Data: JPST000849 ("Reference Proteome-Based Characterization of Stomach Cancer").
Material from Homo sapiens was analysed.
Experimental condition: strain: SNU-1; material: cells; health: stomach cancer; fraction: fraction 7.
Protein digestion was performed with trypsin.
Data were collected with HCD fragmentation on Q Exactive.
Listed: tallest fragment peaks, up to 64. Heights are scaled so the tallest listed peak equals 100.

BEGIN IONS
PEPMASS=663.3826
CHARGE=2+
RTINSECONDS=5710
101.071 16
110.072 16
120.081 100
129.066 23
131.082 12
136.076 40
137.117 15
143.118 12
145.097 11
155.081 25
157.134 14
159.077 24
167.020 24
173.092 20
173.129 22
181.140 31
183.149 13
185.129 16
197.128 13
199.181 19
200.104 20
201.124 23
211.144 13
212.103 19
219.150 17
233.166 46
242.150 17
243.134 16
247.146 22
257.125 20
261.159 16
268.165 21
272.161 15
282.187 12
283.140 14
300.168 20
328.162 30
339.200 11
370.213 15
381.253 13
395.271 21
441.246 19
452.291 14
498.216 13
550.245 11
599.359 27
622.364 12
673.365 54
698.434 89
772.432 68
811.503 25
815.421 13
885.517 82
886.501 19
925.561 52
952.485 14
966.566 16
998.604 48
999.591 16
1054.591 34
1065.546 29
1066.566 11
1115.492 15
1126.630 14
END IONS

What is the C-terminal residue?
R, arginine.

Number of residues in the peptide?
It has 13 residues.

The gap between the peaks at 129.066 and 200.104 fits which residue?
The gap is 71.038, which matches alanine (A), residue mass 71.037.

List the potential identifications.
1. GAAGALLVYDITR[Label:13C(6)] [0.99]

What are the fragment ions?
{"101.071": "a2", "129.066": "b2", "136.076": "imm. Y", "181.140": "y1", "200.104": "b3", "242.150": "internal GAL", "257.125": "b4", "282.187": "y2", "300.168": "a5", "328.162": "b5", "395.271": "y3", "441.246": "b6", "599.359": "y11(2+)", "673.365": "y5", "772.432": "y6", "885.517": "y7", "998.604": "y8"}

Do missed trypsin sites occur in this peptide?
Zero missed sites.

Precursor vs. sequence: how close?
The calculated m/z equals 663.3796; accordingly, the error equals +4.5 ppm.

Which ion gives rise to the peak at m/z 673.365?
m/z 673.365 is identified as y5, representing the last 5 residues (YDITR), charge 1+.

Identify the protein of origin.
Ras-related protein Rab-2A (RAB2A, P61019), residues 78 to 90; number of other genes with the same peptide: 1.